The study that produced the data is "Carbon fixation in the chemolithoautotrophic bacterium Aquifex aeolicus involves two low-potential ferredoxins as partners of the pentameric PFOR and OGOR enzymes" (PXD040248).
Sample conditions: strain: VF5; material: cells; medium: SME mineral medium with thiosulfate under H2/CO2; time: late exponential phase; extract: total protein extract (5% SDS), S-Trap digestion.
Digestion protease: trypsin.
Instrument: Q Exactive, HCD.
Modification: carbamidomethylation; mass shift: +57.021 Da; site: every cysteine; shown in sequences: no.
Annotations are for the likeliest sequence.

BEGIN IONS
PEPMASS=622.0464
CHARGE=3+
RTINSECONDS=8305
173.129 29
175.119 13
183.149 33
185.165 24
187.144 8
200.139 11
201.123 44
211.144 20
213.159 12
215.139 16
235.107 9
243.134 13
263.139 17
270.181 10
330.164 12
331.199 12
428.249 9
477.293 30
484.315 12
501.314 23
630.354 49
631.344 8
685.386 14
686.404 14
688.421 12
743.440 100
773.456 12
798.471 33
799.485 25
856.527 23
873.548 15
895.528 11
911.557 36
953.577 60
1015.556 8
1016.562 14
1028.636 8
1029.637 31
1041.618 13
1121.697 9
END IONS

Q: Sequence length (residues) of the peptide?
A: The peptide is 16 residues long.

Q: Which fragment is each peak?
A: 175.119 [y1]; 501.314 [y4]; 630.354 [y5]; 743.440 [y6]; 856.527 [y7]; 953.577 [y8]; 477.293 [y8++]; 215.139 [b2]; 428.249 [b4]; 685.386 [b6]; 798.471 [b7]; 911.557 [b8]; 1121.697 [b10]; 187.144 [a2]; 183.149 [internal LP-CO]; 211.144 [internal LP]; 243.134 [internal EL]; 484.315 [internal KELL]

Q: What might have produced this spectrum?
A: ITNVKELLPILEQVVR
ID confidence: almost certain
Other possibilities: none
Probably co-isolated: SLEILELISPK, charge 2, m/z 621.37; its peaks: 201.123 [b2]; 330.164 [b3]; 331.199 [y3]; 686.404 [y6]; 1041.618 [y9]